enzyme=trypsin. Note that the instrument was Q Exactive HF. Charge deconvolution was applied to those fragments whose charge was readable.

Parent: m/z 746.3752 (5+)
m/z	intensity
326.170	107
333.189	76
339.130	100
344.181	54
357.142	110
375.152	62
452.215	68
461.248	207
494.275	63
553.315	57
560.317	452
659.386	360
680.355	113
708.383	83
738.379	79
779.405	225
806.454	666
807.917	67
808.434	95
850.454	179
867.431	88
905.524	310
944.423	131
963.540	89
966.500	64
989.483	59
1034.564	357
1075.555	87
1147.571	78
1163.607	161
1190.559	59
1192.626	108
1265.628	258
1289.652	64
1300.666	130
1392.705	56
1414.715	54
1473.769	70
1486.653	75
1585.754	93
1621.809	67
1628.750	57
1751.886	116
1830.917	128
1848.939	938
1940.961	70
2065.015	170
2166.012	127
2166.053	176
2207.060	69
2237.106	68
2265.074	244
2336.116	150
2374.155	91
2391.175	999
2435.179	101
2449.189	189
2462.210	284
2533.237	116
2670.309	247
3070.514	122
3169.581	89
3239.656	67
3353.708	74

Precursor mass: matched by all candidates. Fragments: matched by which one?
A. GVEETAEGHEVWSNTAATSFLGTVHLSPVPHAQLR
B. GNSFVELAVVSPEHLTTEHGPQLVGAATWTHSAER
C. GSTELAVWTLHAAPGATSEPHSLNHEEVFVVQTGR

C: GSTELAVWTLHAAPGATSEPHSLNHEEVFVVQTGR.

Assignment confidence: 0.99
Ion assignments: 333.189 -> y3, 461.248 -> y4, 560.317 -> y5, 659.386 -> y6, 806.454 -> y7, 905.524 -> y8, 1034.564 -> y9, 1163.607 -> y10, 1300.666 -> y11, 1414.715 -> y12, 807.917 -> y14^2, 1751.886 -> y15, 1848.939 -> y16, 2065.015 -> y18, 2166.053 -> y19, 2237.106 -> y20, 1147.571 -> y21^2, 2391.175 -> y22, 2462.210 -> y23, 2533.237 -> y24, 2670.309 -> y25, 3070.514 -> y28, 3169.581 -> y29, 3353.708 -> y31, 375.152 -> b4, 1830.917 -> y16-18, 2374.155 -> y22-17, 357.142 -> b4-18, 326.170 -> internal TEL-18, 344.181 -> internal TEL